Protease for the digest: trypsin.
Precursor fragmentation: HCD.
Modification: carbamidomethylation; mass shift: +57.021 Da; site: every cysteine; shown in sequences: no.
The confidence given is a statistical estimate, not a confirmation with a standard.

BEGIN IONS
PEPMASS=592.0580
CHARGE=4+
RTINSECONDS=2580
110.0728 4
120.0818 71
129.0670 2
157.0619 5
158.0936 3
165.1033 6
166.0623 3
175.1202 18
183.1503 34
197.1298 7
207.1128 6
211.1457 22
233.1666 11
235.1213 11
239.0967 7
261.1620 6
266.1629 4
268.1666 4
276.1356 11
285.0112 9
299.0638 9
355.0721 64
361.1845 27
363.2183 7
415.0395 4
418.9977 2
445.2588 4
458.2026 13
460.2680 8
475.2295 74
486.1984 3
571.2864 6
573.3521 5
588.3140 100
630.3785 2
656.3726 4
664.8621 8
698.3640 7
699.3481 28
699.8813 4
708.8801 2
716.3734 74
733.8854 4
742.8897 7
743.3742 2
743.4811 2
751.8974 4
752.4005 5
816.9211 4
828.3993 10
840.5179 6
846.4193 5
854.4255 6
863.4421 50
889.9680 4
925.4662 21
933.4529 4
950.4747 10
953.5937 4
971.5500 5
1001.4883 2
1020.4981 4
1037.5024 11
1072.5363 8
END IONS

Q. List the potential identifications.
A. LPPHKPVALGNGM(ox)SSFQLNGER
Certainty: confident
Close rivals: -

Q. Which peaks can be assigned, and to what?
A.
Imm-H	110.07
Imm-F	120.08
y(1)-17	158.09
y(1)	175.12
a(2)	183.15
internal PV	197.13
b(2)	211.15
internal PH	235.12
internal HK	266.16
internal PVA	268.17
internal FQ	276.14
y(3)	361.18
internal PHK	363.22
b(4)	445.26
y(4)-17	458.20
internal PPHK	460.27
y(4)	475.23
y(5)-17	571.29
b(5)	573.35
y(5)	588.31
internal PHKPVA	630.38
b(13)^2	664.86
y(6)-18	698.36
y(6)-17	699.35
y(6)	716.37
b(15)-18^2	742.89
b(15)^2	751.90
b(15)^2 13C	752.40
b(16)-17^2	816.92
b(8)	840.52
y(7)-17	846.42
y(7)	863.44
y(8)-17	933.45
y(8)	950.47
b(9)	953.59
y(9)	1037.50

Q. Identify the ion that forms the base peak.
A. Assignment for m/z 588.3140: y(5), i.e. the last 5 residues (LNGER), charge 1+.

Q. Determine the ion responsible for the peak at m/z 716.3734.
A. The ion y(6) accounts for m/z 716.3734: the last 6 residues (QLNGER), charge 1+.